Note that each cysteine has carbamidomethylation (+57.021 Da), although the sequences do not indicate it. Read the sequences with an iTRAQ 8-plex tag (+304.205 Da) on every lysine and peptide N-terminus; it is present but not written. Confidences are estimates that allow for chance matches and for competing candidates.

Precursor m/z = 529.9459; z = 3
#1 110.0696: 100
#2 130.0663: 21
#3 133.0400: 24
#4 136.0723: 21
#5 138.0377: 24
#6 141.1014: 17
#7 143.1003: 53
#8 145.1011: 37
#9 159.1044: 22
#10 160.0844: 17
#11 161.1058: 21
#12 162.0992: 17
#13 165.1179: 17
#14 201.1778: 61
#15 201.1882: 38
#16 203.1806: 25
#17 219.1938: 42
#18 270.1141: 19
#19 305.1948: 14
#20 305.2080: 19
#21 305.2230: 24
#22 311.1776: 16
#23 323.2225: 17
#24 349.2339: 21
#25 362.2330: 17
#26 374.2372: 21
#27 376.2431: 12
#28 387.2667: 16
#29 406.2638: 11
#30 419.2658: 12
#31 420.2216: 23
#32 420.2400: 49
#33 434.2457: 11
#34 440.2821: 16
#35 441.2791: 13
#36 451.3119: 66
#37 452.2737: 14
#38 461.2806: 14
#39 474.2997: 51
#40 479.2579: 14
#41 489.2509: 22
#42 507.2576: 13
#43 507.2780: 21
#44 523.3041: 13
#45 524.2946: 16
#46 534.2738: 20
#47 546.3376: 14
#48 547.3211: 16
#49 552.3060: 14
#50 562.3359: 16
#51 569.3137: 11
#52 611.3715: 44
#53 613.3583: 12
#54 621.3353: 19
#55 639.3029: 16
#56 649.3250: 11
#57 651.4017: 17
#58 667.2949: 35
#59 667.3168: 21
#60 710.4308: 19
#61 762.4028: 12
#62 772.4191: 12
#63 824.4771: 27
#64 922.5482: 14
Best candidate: N(+0.98)SCPNVHSIVR
P(correct): 0.99
Matched intensity: 25% | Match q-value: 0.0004 | From protein: Peroxidase (Ahy_A04g020871, A0A445DIR8) | Residues: 43-53 | Measured neutral mass: 1586.816 Da | Order taken from the database: I9-R11
Peak labels:
#1 110.0696: 100 (Imm-H)
#2 130.0663: 21 (n/a)
#3 133.0400: 24 (n/a)
#4 136.0723: 21 (n/a)
#5 138.0377: 24 (n/a)
#6 141.1014: 17 (n/a)
#7 143.1003: 53 (n/a)
#8 145.1011: 37 (n/a)
#9 159.1044: 22 (n/a)
#10 160.0844: 17 (n/a)
#11 161.1058: 21 (n/a)
#12 162.0992: 17 (n/a)
#13 165.1179: 17 (n/a)
#14 201.1778: 61 (n/a)
#15 201.1882: 38 (n/a)
#16 203.1806: 25 (n/a)
#17 219.1938: 42 (n/a)
#18 270.1141: 19 (n/a)
#19 305.1948: 14 (n/a)
#20 305.2080: 19 (n/a)
#21 305.2230: 24 (n/a)
#22 311.1776: 16 (n/a)
#23 323.2225: 17 (n/a)
#24 349.2339: 21 (n/a)
#25 362.2330: 17 (n/a)
#26 374.2372: 21 (n/a)
#27 376.2431: 12 (n/a)
#28 387.2667: 16 (y3)
#29 406.2638: 11 (n/a)
#30 419.2658: 12 (n/a)
#31 420.2216: 23 (n/a)
#32 420.2400: 49 (b1)
#33 434.2457: 11 (n/a)
#34 440.2821: 16 (n/a)
#35 441.2791: 13 (n/a)
#36 451.3119: 66 (n/a)
#37 452.2737: 14 (n/a)
#38 461.2806: 14 (n/a)
#39 474.2997: 51 (y4)
#40 479.2579: 14 (n/a)
#41 489.2509: 22 (n/a)
#42 507.2576: 13 (n/a)
#43 507.2780: 21 (b2)
#44 523.3041: 13 (n/a)
#45 524.2946: 16 (n/a)
#46 534.2738: 20 (n/a)
#47 546.3376: 14 (n/a)
#48 547.3211: 16 (n/a)
#49 552.3060: 14 (n/a)
#50 562.3359: 16 (n/a)
#51 569.3137: 11 (n/a)
#52 611.3715: 44 (y5)
#53 613.3583: 12 (n/a)
#54 621.3353: 19 (n/a)
#55 639.3029: 16 (a3)
#56 649.3250: 11 (n/a)
#57 651.4017: 17 (n/a)
#58 667.2949: 35 (b3)
#59 667.3168: 21 (n/a)
#60 710.4308: 19 (y6)
#61 762.4028: 12 (n/a)
#62 772.4191: 12 (n/a)
#63 824.4771: 27 (y7)
#64 922.5482: 14 (n/a)

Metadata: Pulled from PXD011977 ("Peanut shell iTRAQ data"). Sample: Arachis hypogaea. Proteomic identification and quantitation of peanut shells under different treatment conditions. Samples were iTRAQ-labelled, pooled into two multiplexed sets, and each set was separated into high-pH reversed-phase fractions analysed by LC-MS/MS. Sample details: run type: fraction series; material: shell; extract: high-pH reversed-phase peptide fraction; itraq channels: mixed treatment conditions. Proteolysis was carried out with trypsin. The measurements were made on TripleTOF 5600.